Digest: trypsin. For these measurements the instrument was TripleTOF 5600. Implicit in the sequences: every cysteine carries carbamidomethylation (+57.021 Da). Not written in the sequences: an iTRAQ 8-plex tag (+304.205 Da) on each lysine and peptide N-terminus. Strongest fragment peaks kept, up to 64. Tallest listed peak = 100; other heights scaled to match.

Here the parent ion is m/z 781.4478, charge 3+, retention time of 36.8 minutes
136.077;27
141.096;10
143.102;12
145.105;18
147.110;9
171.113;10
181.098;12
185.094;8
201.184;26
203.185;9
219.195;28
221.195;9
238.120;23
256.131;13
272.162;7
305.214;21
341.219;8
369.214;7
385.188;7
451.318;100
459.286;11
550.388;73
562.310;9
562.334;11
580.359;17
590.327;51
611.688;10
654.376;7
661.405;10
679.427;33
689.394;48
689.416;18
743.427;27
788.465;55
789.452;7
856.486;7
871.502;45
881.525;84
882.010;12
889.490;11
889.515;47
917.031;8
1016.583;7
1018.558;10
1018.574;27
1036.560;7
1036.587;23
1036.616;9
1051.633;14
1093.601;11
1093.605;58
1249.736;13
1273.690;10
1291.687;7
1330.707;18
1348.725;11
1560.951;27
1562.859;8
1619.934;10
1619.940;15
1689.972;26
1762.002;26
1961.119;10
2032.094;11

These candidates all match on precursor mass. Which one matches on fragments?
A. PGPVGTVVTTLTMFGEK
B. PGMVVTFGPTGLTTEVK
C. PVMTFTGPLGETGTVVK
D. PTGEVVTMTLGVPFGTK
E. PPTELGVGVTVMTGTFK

B, PGMVVTFGPTGLTTEVK. The b and y ions that match come to 3 for A, 16 for B, 2 for C, 1 for D and 1 for E.

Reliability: 99%
Labelled peaks: 171.113 is GL internal | 238.120 is GPT-H2O internal | 256.131 is GPT internal | 272.162 is TGL internal | 305.214 is intact tag | 369.214 is PTGL internal | 451.318 is y1+ | 459.286 is b2+ | 550.388 is y2+ | 562.334 is a3+ | 590.327 is b3+ | 661.405 is a4+ | 679.427 is y3+ | 689.394 is b4+ | 788.465 is b5+ | 871.502 is b6-H2O+ | 881.525 is y5+ | 889.515 is b6+ | 1018.574 is b7-H2O+ | 1036.587 is b7+ | 1051.633 is y7+ | 1093.601 is b8+ | 1249.736 is y9+ | 1273.690 is b10-H2O+ | 1291.687 is b10+ | 1330.707 is b11-H2O+ | 1348.725 is b11+ | 1562.859 is b13+